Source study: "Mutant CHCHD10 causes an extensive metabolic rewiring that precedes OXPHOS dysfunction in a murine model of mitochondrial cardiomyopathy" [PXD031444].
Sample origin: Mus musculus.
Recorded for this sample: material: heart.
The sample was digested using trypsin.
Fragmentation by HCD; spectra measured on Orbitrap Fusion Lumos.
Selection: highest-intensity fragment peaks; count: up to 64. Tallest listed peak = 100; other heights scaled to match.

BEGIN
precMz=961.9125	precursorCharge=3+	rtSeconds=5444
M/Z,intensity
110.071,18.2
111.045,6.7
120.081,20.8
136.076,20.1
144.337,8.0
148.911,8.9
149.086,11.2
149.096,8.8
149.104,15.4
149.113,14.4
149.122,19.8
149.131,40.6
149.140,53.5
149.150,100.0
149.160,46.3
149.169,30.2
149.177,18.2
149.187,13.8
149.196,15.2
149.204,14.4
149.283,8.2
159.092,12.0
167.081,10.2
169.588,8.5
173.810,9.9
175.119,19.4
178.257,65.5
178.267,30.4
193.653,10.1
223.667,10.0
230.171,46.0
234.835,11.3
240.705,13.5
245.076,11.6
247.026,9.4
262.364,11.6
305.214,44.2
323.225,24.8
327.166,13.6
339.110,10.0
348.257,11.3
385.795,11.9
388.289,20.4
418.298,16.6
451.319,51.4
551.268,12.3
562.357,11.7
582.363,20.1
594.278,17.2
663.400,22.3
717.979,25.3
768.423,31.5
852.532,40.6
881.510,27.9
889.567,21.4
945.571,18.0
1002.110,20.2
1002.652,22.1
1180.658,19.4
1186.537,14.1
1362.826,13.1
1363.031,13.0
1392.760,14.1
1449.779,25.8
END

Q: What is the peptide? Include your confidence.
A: TK[+304.2071]EILLK[+304.2071]GPDWILGEMK[+304.2071]
Confidence: 0.99

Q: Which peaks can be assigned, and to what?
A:
W immonium: 159.09
cleaved tag: 305.21
y1: 451.32
y2: 582.36
b3: 663.40
b7++: 717.98
y4: 768.42
b10++: 852.53
y5: 881.51
b5: 889.57
b11++: 945.57
b12++: 1002.11
b6: 1002.65
y9: 1392.76
y10: 1449.78

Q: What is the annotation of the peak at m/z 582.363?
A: m/z 582.363 = y2; the last 2 residues (MK), charge 1+.

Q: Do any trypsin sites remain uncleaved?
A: The sequence shows 2: after K2 and K7.